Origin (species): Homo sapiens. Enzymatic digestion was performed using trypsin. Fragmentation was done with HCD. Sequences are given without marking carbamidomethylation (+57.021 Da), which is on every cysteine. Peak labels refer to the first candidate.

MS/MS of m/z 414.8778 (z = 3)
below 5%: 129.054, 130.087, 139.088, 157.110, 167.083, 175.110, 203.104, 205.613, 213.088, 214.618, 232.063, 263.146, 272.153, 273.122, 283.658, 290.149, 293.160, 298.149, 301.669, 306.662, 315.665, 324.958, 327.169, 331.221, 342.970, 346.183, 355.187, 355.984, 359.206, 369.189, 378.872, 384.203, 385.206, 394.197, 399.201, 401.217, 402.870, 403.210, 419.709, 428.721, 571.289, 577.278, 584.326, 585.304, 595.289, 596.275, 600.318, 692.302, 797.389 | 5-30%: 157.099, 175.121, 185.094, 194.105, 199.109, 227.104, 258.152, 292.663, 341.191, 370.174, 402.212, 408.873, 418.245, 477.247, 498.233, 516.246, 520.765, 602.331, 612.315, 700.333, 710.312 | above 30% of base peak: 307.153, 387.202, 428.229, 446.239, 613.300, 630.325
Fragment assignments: y(1) 175.121; y(2) 290.149; y(3) 387.202; y(3)++ 194.105; y(4) 516.246; y(5) 613.300; y(5)++ 307.153; y(6) 700.333; y(7) 797.389; y(7)++ 399.201; b(3) 359.206; b(4) 446.239; b(5)++ 272.153; b(6) 630.325; b(6)++ 315.665; b(8)++ 428.721; b(9)++ 477.247; y(1)-H2O 157.110; y(2)-NH3 273.122; y(3)-H2O 369.189; y(3)-NH3 370.174; y(4)-H2O 498.233; y(5)-H2O 595.289; y(5)-NH3 596.275; y(5)-H2O++ 298.149; b(4)-H2O 428.229; b(4)-H2O++ 214.618; b(5)-H2O++ 263.146; b(6)-H2O 612.315; b(6)-H2O++ 306.662; b(7)-H2O++ 355.187; b(8)-H2O++ 419.709; a(4) 418.245; a(6) 602.331; p-H2O+++ 408.873; int SP-CO 157.099; int SP-H2O 167.083; int TT-CO 175.110; int SP 185.094; int PE-CO 199.109; int TT 203.104; int PD 213.088; int PE 227.104
Peptide call: RTTSPSPEPDR, probability 0.99
Modifications: none; Formula: C50H83N17O20; Calculated mass: 1241.6000 Da; Error: +9.3 ppm; From protein: Cas scaffolding protein family member 4 (CASS4, Q9NQ75); Position in protein: 387-397; Protein's organism: Homo sapiens; Measured neutral mass: 1241.612 Da